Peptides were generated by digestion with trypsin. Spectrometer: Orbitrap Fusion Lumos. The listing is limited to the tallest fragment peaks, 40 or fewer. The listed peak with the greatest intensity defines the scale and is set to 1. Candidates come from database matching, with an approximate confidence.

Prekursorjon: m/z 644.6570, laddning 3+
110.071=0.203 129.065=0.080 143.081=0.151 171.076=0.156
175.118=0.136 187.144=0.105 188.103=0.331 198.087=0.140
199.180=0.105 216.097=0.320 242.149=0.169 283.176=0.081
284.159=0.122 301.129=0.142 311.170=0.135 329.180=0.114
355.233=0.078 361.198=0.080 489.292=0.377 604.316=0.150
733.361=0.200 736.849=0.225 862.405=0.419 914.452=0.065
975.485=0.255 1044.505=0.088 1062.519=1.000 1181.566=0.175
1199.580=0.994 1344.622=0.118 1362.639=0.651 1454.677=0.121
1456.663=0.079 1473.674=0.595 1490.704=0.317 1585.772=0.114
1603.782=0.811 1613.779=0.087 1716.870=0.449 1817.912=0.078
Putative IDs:
  NTLIQYHSIEEDKWR (confidence 99%)
Modified residues: none; Formula: C86H130N24O27; Theoretical neutral mass: 1930.9537 Da; Precursor mass error: -2.4 ppm; Explained intensity: 88%; Bonds covered: 14 of 14; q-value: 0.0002; Observed mass: 1930.949 Da; Order not fixed by the main ion series: none
Labelled peaks: y8+ = 1062.52, y9+ = 1199.58, y12+ = 1603.78, y10+ = 1362.64, y11-NH3+ = 1473.67, y13+ = 1716.87, y6+ = 862.41, y3+ = 489.29, a2+ = 188.10, b2+ = 216.10, y11+ = 1490.70, y7+ = 975.49, y11-H2O++ = 736.85, imm H = 110.07, y5+ = 733.36, y9-H2O+ = 1181.57, int. IQ = 242.15, y4+ = 604.32, int. YH = 301.13, b2-H2O+ = 198.09, y1+ = 175.12, b3-H2O+ = 311.17, y10-H2O+ = 1344.62, y12-H2O+ = 1585.77, b3+ = 329.18, y8-H2O+ = 1044.51, y2+ = 361.20, int. LIQ = 355.23, y14+ = 1817.91